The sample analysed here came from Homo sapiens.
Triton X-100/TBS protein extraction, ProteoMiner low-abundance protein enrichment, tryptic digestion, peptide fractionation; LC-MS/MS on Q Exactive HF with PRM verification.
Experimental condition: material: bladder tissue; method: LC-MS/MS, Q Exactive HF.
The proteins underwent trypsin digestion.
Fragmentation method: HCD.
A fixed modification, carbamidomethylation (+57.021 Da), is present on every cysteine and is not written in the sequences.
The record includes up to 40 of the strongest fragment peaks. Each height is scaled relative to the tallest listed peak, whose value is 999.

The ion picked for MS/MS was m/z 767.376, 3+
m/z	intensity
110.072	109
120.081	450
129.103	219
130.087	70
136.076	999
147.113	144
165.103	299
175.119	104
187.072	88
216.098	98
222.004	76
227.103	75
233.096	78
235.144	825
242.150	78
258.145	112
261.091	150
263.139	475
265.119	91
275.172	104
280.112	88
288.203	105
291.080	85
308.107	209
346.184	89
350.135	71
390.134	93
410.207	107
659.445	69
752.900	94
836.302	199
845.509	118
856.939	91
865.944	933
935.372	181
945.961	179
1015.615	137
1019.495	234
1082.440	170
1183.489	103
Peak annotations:
m/z 147.113: y1
m/z 275.172: y2
m/z 752.900: y13++
m/z 865.944: y15++
m/z 945.961: y16++
m/z 1019.495: y17++
m/z 263.139: b2
m/z 410.207: b3
m/z 129.103: y1-H2O
m/z 130.087: y1-NH3
m/z 258.145: y2-NH3
m/z 856.939: y15-H2O++
m/z 235.144: a2
m/z 227.103: internal PE
m/z 242.150: internal IQ
m/z 280.112: internal FC-CO
m/z 308.107: internal FC
m/z 120.081: immonium F
m/z 136.076: immonium Y
Putative peptide: YVFCPETTDDEKKDLAIQK
Reliability: fairly confident
Molecular formula: C101H158N24O35S | Matched intensity: 69% | Cleavages seen: 6 of 18 | Protein's organism: Homo sapiens | Order taken from the database: Y1-V2, P5-E6, T7-I17
Likely interfering peptide: MEEQGLADASLLKK (2+), giving b2 261.091, b3 390.134, y6 659.445, y8 845.509, y10 1015.615